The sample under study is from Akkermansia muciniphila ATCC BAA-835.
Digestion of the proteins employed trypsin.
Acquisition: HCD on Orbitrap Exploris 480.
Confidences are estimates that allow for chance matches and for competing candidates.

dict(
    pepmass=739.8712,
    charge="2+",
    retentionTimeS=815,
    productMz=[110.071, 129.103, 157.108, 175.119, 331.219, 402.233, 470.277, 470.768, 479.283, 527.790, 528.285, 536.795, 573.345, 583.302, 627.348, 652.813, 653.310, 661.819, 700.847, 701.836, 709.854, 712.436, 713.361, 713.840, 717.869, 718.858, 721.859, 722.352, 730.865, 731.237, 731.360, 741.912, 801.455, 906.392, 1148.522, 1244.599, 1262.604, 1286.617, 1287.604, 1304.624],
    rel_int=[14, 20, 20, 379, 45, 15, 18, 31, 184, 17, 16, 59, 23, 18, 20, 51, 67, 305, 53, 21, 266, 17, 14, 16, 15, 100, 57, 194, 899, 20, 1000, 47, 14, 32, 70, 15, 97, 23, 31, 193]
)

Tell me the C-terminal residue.
Arginine [R].

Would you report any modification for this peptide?
Modifications to report: none.

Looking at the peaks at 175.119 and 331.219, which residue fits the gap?
Observed 156.100, residue mass 156.101, matched to arginine (R).

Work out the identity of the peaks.
157.108 is y1-H2O, 175.119 is y1, 331.219 is y2, 470.277 is y7-H2O^2, 470.768 is y7-NH3^2, 479.283 is y7^2, 527.790 is y8-H2O^2, 528.285 is y8-NH3^2, 536.795 is y8^2, 573.345 is y4, 652.813 is b10^2, 653.310 is b10^2 isotope, 730.865 is p-H2O^2, 731.360 is p-NH3^2, 801.455 is y6, 906.392 is b7, 1148.522 is b9, 1286.617 is b10-H2O, 1287.604 is b10-NH3, 1304.624 is b10

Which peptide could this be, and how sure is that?
NYEDRVELERR
Probability: 99%
Could also be: -

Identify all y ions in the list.
y1, y2, y4, y6, y7 and y8.

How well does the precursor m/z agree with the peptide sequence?
Calculated m/z 739.8710 implies an error of +0.3 ppm.